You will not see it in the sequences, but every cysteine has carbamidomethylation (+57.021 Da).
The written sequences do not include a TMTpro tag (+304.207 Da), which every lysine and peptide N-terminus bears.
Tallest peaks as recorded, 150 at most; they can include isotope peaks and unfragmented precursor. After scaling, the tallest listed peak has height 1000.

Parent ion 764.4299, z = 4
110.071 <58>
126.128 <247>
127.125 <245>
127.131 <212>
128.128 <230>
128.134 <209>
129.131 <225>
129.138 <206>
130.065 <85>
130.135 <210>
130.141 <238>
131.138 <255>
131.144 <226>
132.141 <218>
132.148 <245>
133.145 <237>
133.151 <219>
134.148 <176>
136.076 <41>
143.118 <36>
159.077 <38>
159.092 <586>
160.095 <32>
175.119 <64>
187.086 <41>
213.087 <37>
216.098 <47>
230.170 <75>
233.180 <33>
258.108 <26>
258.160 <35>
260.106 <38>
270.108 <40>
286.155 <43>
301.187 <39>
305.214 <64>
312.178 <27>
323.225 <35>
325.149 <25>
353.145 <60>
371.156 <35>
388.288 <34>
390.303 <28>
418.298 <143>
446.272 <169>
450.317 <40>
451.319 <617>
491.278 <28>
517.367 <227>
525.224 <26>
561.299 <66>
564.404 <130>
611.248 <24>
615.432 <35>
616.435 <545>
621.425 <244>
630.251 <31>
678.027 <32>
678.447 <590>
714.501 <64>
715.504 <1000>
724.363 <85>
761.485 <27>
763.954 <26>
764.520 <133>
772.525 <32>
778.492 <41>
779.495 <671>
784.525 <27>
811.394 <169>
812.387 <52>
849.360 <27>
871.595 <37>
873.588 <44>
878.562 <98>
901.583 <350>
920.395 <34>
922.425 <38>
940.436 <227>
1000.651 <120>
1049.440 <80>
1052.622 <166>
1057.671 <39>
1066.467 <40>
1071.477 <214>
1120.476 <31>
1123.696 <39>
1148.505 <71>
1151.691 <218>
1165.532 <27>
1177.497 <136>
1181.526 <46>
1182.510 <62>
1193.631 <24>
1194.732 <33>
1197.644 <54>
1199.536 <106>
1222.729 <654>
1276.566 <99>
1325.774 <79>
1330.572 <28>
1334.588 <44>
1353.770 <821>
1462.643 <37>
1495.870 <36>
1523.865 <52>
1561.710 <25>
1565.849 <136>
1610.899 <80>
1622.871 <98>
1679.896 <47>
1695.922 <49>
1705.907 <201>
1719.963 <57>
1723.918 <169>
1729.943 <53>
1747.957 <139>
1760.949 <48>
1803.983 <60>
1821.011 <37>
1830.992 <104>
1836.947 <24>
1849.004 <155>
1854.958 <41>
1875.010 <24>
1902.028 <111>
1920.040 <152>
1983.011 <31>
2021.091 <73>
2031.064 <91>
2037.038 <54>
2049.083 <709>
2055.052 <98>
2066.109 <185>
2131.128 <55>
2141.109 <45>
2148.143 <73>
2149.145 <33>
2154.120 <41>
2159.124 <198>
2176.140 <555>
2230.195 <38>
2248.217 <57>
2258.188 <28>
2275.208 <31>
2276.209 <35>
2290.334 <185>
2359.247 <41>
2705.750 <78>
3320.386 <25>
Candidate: IVVVWVGTNNHSHTAEQVTGGIK (confident, 99%)
Error: -0.1 ppm; Cleavages seen: 19 of 22; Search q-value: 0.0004; Protein match: Platelet-activating factor acetylhydrolase IB subunit alpha1 (Pafah1b3, O35263)
Assigned peaks: 715.504 [b(4)]; 2049.083 [b(16)]; 779.495 [y(5)]; 451.319 [y(1)]; 678.447 [y(4)]; 159.092 [Imm-W]; 616.435 [b(3)]; 901.583 [b(5)]; 131.138 [reporter]; 126.128 [reporter]; 127.125 [reporter]; 132.148 [reporter]; 621.425 [y(3)]; 130.141 [reporter]; 133.145 [reporter]; 128.128 [reporter]; 517.367 [b(2)]; 131.144 [reporter]; 129.131 [reporter]; 133.151 [reporter]; 132.141 [reporter]; 127.131 [reporter]; 130.135 [reporter]; 128.134 [reporter]; 129.138 [reporter]; 2159.124 [b(17)-H2O]; 134.148 [reporter]; 1849.004 [b(14)]; 1920.040 [b(15)]; 418.298 [b(1)]; 1747.957 [b(13)]; 564.404 [y(2)]; 1000.651 [b(6)]; 1902.028 [b(15)-H2O]; 1830.992 [b(14)-H2O]; 878.562 [y(6)]; 2055.052 [y(17)]; 2031.064 [b(16)-H2O]; 1610.899 [b(12)]; 2021.091 [a(16)]; 305.214 [cleaved tag]; 110.071 [Imm-H]; 1719.963 [a(13)]; 2037.038 [y(17)-H2O]; 1729.943 [b(13)-H2O]; 1523.865 [b(11)]; 216.098 [int(TN)]; 873.588 [a(5)]; 286.155 [int(VW)]; 2154.120 [y(18)]; 2359.247 [b(19)-H2O]; 1057.671 [b(7)]; 159.077 [int(GT)]; 1821.011 [a(14)]; 1495.870 [a(11)]; 258.160 [int(VW-CO)]; 160.095 [Imm-W M+1]; 2258.188 [b(18)-H2O]; 390.303 [a(1)]; 761.485 [y(5)-H2O]; 258.108 [int(EQ)]

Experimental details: Species sampled: Rattus norvegicus. Proteins were digested with trypsin. Data were collected on Q Exactive HF.